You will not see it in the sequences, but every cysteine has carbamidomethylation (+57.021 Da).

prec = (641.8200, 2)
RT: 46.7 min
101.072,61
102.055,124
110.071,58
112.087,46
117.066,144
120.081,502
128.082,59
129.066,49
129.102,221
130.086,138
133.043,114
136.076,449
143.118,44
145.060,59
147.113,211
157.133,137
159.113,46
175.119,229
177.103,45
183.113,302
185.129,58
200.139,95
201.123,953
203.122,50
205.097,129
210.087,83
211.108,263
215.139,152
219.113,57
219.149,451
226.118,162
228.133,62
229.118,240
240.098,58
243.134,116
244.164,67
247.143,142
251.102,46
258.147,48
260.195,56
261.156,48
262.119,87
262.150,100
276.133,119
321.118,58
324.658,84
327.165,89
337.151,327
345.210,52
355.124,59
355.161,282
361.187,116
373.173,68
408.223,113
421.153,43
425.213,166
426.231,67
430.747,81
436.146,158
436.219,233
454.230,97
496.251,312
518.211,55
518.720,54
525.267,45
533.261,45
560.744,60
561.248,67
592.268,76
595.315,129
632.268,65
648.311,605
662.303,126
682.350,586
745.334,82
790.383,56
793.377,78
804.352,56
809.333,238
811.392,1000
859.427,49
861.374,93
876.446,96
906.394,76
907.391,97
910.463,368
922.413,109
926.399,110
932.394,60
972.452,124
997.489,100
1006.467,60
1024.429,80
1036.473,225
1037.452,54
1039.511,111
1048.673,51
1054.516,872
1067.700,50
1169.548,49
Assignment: EVGSVESVAYSR
Certainty: 99%
Lower-ranked matches: none in contention
Precursor error: +4.2 ppm | Bond coverage: 10 of 11 | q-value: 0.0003 | Species: Marchantia polymorpha | Measured neutral mass: 1281.625 Da
Peak identities:
- 175.12: y1
- 262.15: y2
- 425.21: y3
- 496.25: y4
- 595.32: y5
- 682.35: y6
- 811.39: y7
- 910.46: y8
- 997.49: y9
- 1054.52: y10
- 229.12: b2
- 373.17: b4
- 793.38: y7-H2O
- 211.11: b2-H2O
- 355.16: b4-H2O
- 454.23: b5-H2O
- 102.06: a1
- 201.12: a2
- 258.15: a3
- 117.07: int(GS-CO)
- 145.06: int(GS)
- 251.10: int(YS)
- 112.09: immonium R-NH3
- 136.08: immonium Y
Probable second peptide in the scan: VFNIM[Oxidation]EEQEK (2+, m/z 641.80): y1 147.11, b2 247.14, b3 361.19, y5 662.30, y6 809.33, y7 922.41

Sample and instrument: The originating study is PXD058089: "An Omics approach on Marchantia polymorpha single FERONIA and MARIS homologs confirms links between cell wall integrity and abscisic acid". The sample derives from Marchantia polymorpha. Experimental condition: run type: fraction series; material: thallus with rhizoids; pooled conditions: Tak-1, Tak-2, Mpfer-1, Mpmri-1; extract: strong cation exchange fractionation; fraction: SCX fraction 5. Protein digestion was performed with trypsin. The peptide ions were fragmented by HCD; the mass spectrometer was Q Exactive Plus.